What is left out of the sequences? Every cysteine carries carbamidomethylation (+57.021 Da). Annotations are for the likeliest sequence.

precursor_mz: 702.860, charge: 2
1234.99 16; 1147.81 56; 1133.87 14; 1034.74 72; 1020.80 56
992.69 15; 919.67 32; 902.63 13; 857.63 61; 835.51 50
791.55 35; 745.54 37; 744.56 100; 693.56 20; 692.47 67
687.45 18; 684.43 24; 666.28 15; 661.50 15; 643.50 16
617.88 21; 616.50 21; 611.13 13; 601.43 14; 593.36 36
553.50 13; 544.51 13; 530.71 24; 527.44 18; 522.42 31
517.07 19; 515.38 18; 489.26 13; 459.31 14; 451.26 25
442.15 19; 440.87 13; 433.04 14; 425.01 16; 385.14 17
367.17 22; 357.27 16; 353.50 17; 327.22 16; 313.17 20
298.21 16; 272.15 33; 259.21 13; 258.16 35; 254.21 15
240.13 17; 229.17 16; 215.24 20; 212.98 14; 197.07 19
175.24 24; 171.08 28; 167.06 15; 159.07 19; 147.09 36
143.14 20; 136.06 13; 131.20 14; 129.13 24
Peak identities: y1 (175.24), y3 (451.26), y4 (522.42), y5 (593.36), y6 (692.47), y7 (791.55), y8 (919.67), y9 (1034.74), y10 (1147.81), b2 (258.16), y8-NH3 (902.63), b2-H2O (240.13), y6 13C (693.56)
Putative IDs:
1. EQIDQVVAAFER [very high]
Molecular formula: C61H97N17O21
Theoretical neutral mass: 1403.7045 Da
Explained intensity: 29%
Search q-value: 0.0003
Protein match: [LysW]-aminoadipate semialdehyde transaminase (lysJ, Q9RW75)
Stretches of unproven order: E1-Q2, F10-E11

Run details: Proteins were cut into peptides with trypsin. Ions fragmented via HCD. Fragment m/z values are accurate only to about 0.5.